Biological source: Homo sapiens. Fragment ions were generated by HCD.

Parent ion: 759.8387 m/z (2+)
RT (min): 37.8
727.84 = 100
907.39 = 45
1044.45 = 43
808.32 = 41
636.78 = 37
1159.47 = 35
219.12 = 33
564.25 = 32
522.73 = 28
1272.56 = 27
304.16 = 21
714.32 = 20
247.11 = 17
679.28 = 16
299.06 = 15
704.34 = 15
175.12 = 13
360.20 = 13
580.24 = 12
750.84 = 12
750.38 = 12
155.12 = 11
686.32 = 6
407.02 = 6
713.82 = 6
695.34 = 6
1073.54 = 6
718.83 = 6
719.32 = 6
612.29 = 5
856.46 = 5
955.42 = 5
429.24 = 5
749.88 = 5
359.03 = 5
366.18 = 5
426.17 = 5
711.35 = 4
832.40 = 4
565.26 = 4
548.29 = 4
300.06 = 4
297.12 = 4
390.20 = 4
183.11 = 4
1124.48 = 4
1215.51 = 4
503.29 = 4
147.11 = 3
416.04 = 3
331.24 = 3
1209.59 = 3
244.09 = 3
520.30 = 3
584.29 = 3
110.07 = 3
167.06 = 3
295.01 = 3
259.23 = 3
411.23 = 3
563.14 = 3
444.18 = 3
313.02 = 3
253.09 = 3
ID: M(+15.99)VLDHVEDMEER
P(correct): 99%
Mods: oxidation on M1 | Elemental formula: C61H99N17O24S2 | Matched intensity: 74% | Cleavages seen: 10 of 11 | Source protein: DNA excision repair protein ERCC-6-like (ERCC6L, Q2NKX8) | Protein positions: 1102-1113
Ions assigned:
727.84 = 100 parent-CH4SO++
907.39 = 45 y7
1044.45 = 43 y8
808.32 = 41 y6
636.78 = 37 y10++
1159.47 = 35 y9
219.12 = 33 a2
564.25 = 32 y4
522.73 = 28 y8++
1272.56 = 27 y10
304.16 = 21 y2
714.32 = 20 ?
247.11 = 17 b2
679.28 = 16 y5
299.06 = 15 ?
704.34 = 15 ?
175.12 = 13 y1
360.20 = 13 b3
580.24 = 12 y9++
750.84 = 12 parent-H2O++
750.38 = 12 ?
155.12 = 11 ?
686.32 = 6 y11++
407.02 = 6 ?
713.82 = 6 ?
695.34 = 6 ?
1073.54 = 6 ?
718.83 = 6 ?
719.32 = 6 ?
612.29 = 5 b5
856.46 = 5 ?
955.42 = 5 b8
429.24 = 5 ?
749.88 = 5 ?
359.03 = 5 ?
366.18 = 5 LDH internal
426.17 = 5 ?
711.35 = 4 b6
832.40 = 4 ?
565.26 = 4 ?
548.29 = 4 b5-CH4SO
300.06 = 4 ?
297.12 = 4 ?
390.20 = 4 ?
183.11 = 4 b2-CH4SO
1124.48 = 4 ?
1215.51 = 4 b10
503.29 = 4 ?
147.11 = 3 ?
416.04 = 3 ?
331.24 = 3 ?
1209.59 = 3 ?
244.09 = 3 ?
520.30 = 3 ?
584.29 = 3 a5
110.07 = 3 immonium H
167.06 = 3 ?
295.01 = 3 ?
259.23 = 3 ?
411.23 = 3 b4-CH4SO
563.14 = 3 ?
444.18 = 3 ?
313.02 = 3 ?
253.09 = 3 DH internal